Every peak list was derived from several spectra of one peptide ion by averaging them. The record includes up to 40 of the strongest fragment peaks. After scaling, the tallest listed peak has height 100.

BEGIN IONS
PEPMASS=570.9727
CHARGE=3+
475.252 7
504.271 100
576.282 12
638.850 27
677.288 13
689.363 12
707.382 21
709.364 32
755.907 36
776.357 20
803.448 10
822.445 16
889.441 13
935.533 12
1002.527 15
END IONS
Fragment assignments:
y4	475.252
y6 +HP	709.364
y7 +I	822.445
y8 +I	935.533
y11^2+ +NQV	638.850
y12^2+ +H	707.382
y13^2+ +P	755.907
y13^3+	504.271
b6	677.288
b7 +V	776.357
b8 +I	889.441
b9 +I	1002.527
PHNQV internal	576.282
PHNQVI internal	689.363
Peptide call: AEPHNQVIIHPTQAR
Est. probability: 60%
Alternatives: AEPHNQVILHPTQAR 35%

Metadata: Species sampled: Zea mays. Fragmentation technique: CID.